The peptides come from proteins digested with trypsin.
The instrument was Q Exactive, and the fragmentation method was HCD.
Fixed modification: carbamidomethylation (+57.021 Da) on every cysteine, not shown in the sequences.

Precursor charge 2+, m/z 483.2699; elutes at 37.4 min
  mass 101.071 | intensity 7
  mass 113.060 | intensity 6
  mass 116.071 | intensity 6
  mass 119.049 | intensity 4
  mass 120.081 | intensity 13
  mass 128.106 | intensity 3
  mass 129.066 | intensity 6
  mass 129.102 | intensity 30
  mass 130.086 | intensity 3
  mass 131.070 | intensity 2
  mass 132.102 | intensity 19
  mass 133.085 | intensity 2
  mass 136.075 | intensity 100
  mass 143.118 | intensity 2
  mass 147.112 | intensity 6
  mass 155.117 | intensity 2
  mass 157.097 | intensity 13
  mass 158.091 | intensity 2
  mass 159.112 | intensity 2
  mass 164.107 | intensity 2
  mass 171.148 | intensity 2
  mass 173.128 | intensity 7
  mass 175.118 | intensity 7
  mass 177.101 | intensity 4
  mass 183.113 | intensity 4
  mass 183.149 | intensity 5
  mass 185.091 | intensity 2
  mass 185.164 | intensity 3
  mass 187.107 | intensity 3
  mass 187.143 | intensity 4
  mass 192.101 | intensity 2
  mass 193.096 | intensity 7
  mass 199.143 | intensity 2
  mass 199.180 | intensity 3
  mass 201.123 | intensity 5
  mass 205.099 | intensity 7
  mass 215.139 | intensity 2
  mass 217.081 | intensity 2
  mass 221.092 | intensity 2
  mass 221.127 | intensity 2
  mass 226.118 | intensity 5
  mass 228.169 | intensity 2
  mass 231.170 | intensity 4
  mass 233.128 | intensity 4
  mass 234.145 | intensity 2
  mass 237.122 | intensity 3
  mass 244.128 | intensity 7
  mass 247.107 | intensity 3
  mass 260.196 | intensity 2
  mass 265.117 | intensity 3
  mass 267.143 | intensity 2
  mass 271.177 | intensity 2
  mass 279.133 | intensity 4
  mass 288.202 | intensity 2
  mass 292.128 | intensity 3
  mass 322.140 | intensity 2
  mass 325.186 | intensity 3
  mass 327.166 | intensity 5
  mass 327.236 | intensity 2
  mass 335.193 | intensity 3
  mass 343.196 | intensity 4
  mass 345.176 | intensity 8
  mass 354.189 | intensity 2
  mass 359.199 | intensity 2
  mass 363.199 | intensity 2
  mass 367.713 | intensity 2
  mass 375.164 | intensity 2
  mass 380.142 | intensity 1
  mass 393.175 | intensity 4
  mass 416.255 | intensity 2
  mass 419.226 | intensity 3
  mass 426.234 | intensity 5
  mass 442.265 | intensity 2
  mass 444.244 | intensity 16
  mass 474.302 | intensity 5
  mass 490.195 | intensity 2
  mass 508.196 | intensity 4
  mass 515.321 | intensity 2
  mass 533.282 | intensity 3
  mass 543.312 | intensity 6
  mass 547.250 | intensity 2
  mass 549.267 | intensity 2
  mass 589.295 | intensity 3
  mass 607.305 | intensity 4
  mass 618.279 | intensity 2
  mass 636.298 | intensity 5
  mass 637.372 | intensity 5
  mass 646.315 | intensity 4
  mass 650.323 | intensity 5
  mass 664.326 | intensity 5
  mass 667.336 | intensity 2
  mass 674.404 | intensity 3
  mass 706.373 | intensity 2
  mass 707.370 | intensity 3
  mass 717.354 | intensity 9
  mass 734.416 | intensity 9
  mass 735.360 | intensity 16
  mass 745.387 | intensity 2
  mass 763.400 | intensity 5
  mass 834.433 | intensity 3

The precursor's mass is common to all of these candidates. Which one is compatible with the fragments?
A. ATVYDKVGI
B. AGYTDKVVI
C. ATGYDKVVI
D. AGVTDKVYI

Chosen: B (AGYTDKVVI). For the b and y ions, the match counts are 2 for A, 9 for B, 7 for C and 3 for D.

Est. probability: 0.99
Labelled peaks: 136.075 (Imm-Y), 132.102 (y1), 735.360 (b7), 444.244 (internal-TDKV), 717.354 (b7-H2O), 345.176 (internal-TDK), 101.071 (a2), 129.066 (b2), 636.298 (b6), 327.166 (internal-TDK-H2O), 343.196 (internal-DKV), 231.170 (y2), 393.175 (b4), 292.128 (b3), 674.404 (y6), 834.433 (b8), 707.370 (a7), 442.265 (internal-DKVV), 490.195 (b5-H2O), 322.140 (internal-GYT), 327.236 (internal-KVV), 375.164 (b4-H2O), 380.142 (internal-YTD)